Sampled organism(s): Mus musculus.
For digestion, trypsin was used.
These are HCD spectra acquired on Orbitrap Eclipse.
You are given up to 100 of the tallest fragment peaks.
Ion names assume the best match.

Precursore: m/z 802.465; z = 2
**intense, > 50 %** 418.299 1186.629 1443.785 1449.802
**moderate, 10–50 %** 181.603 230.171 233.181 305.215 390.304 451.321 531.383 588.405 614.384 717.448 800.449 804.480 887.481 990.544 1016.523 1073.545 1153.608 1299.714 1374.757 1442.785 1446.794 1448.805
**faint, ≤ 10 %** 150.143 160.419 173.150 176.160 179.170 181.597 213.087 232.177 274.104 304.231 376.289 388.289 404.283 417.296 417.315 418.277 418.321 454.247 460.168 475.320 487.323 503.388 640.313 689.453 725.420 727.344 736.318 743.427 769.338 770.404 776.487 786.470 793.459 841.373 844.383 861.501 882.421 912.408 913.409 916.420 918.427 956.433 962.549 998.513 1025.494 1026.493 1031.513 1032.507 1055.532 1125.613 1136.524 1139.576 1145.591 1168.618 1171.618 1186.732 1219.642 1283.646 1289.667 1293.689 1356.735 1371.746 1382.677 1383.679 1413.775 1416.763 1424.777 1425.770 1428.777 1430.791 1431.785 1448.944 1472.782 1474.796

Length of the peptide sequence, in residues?
Its length is 9 residues.

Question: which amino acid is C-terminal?
K, lysine.

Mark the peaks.
y1 +K(tmtpro): 451.321
y2 +Y: 614.384
y3 +E: 743.427
y4 +G: 800.449
y5 +S: 887.481
y6 +E: 1016.523
y7 +G: 1073.545
y8 +L: 1186.629
b1 +(tmtpro)-I: 418.299
b2 +L: 531.383
b3 +G: 588.405
b4 +E: 717.448
b5 +S: 804.480
b6 +G: 861.501
b7 +E: 990.544
b8 +Y: 1153.608
y3-H2O: 725.420
y6-H2O: 998.513
y7-H2O: 1055.532
y8-H2O: 1168.618
b5-H2O: 786.470
a1: 390.304
a2: 503.388
a4: 689.453
a5: 776.487
a7: 962.549
a8: 1125.613
p-H2O^2+: 793.459
int(GES): 274.104
whole tag: 305.215

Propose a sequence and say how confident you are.
(tmtpro)-ILGESGEYK(tmtpro)
Reliability: 99%
Competing matches: none close

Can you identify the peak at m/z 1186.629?
m/z 1186.629 is identified as y8, representing the last 8 residues (LGESGEYK), charge 1+.

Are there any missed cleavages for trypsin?
Zero missed sites.

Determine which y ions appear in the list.
y1, y2, y3, y4, y5, y6, y7 and y8.